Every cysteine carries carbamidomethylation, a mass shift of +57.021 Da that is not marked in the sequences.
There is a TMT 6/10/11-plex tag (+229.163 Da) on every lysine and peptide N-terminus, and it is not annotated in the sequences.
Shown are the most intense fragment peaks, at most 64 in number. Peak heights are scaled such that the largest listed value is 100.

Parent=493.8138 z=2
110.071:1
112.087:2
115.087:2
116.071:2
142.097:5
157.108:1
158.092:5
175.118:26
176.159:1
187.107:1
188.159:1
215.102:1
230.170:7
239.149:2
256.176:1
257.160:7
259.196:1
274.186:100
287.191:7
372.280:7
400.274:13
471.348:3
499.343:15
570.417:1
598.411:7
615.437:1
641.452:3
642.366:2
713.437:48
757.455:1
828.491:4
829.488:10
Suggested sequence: GIVVDVR (prob. 99%)
Modifications: only the fixed ones
Chemical formula: C41[13C]4H80N11[15N]O12
Precursor mass error: +0.7 ppm
Share of listed intensity explained: 87%
Backbone bonds with an ion: 6 of 6
Precursor neutral mass: 985.613 Da
Stretches of unproven order: none
Peak assignments: 112.087 immonium R-NH3 | 157.108 y1-H2O+ | 158.092 y1-NH3+ | 175.118 y1+ | 187.107 internal VD-CO | 215.102 internal VD | 230.170 intact tag | 256.176 y2-H2O+ | 257.160 y2-NH3+ | 259.196 a1+ | 274.186 y2+ | 287.191 b1+ | 372.280 a2+ | 400.274 b2+ | 471.348 a3+ | 499.343 b3+ | 570.417 a4+ | 598.411 b4+ | 713.437 b5+

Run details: Material from Nematostella vectensis was analysed. Recorded for this sample: material: decellularized mesoglea (extracellular matrix). The protein sample was treated with trypsin for digestion. The peptides were measured on Q Exactive.